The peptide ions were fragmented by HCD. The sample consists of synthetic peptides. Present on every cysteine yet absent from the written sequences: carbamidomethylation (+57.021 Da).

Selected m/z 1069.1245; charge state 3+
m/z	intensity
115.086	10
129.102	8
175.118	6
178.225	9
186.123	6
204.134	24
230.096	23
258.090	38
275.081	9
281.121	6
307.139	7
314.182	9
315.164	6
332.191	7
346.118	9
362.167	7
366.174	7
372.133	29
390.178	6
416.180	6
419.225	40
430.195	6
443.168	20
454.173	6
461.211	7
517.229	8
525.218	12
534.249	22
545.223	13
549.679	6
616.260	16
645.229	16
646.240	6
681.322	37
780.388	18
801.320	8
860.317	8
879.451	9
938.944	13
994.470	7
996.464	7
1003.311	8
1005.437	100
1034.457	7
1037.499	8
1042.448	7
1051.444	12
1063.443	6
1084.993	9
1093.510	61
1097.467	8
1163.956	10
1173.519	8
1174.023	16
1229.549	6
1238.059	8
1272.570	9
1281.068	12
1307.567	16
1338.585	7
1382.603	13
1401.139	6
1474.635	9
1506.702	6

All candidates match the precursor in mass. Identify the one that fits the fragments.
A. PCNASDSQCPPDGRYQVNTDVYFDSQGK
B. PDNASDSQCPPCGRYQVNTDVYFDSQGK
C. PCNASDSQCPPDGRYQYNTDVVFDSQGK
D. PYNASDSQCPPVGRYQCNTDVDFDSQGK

Candidate C, PCNASDSQCPPDGRYQYNTDVVFDSQGK.

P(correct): 0.99
Assignments: 204.134 (y2 +GK); 332.191 (y3 +Q); 419.225 (y4 +S); 534.249 (y5 +D); 681.322 (y6 +F); 780.388 (y7 +V); 879.451 (y8 +V); 994.470 (y9 +D); 938.944 (y16++); 996.464 (y17++ +D); 1093.510 (y19++ +PP); 1173.519 (y20++ +C); 1281.068 (y22++ +SQ); 1338.585 (y23++ +D); 1474.635 (y26++ +NAS); 258.090 (b2 +PC); 372.133 (b3 +N); 443.168 (b4 +A); 645.229 (b6 +SD); 860.317 (b8 +SQ); 1163.956 (b20++); 129.102 (y1-H2O); 186.123 (y2-H2O); 314.182 (y3-H2O); 315.164 (y3-NH3); 517.229 (y5-NH3); 1084.993 (y19-NH3++); 1272.570 (y22-NH3++); 1003.311 (b9-NH3); 230.096 (a2); 1063.443 (p-NH3+++); 275.081 (int(CN)); 346.118 (int(CNA)); 362.167 (int(VFD)); 430.195 (int(NTDV)); 1174.023 (y20++ iso1)